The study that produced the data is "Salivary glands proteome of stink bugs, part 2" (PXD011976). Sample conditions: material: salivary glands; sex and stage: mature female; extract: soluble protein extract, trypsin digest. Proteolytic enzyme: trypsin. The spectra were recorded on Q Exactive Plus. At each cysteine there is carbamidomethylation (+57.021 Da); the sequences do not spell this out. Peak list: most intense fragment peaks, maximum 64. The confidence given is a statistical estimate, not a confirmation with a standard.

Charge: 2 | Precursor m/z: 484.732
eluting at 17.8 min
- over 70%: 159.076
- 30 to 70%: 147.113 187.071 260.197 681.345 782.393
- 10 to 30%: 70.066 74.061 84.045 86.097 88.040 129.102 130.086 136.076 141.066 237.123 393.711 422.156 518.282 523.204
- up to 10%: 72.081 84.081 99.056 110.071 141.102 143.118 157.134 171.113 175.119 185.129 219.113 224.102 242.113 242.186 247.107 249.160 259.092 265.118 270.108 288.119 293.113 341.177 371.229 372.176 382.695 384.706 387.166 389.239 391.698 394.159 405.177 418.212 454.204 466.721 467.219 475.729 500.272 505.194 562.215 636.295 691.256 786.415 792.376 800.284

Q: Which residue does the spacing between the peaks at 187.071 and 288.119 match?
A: The match is threonine (T): gap 101.048, residue mass 101.048.

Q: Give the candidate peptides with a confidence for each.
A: {"DATYEEIK": "99%"}

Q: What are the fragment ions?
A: imm. T = 74.06, imm. E-H2O = 84.05, imm. K-NH3 = 84.08, imm. L/I = 86.10, a(1) = 88.04, y(1)-H2O = 129.10, y(1)-NH3 = 130.09, imm. Y = 136.08, y(1) = 147.11, a(2) = 159.08, b(2) = 187.07, int TY-CO = 237.12, y(2)-H2O = 242.19, int TY-H2O = 247.11, int EE = 259.09, y(2) = 260.20, int TY = 265.12, b(3)-H2O = 270.11, b(3) = 288.12, int YE = 293.11, y(5)++ = 341.18, y(3)-H2O = 371.23, int EEI = 372.18, y(6)-H2O++ = 382.70, y(3) = 389.24, y(6)++ = 391.70, int TYE = 394.16, y(7)-H2O++ = 418.21, int YEE = 422.16, parent-H2O++ = 475.73, y(4)-H2O = 500.27, y(4) = 518.28, int TYEE = 523.20, b(5)-H2O = 562.22, y(5) = 681.35, b(6)-H2O = 691.26, y(6) = 782.39

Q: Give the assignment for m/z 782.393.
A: It is y(6) at m/z 782.393: the last 6 residues (TYEEIK), charge 1+.

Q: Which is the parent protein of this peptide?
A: Glyceraldehyde-3-phosphate dehydrogenase (NEZAVI_LOCUS9035, A0A9P0HCT7), residues 249 to 256.

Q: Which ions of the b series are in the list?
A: b2 and b3.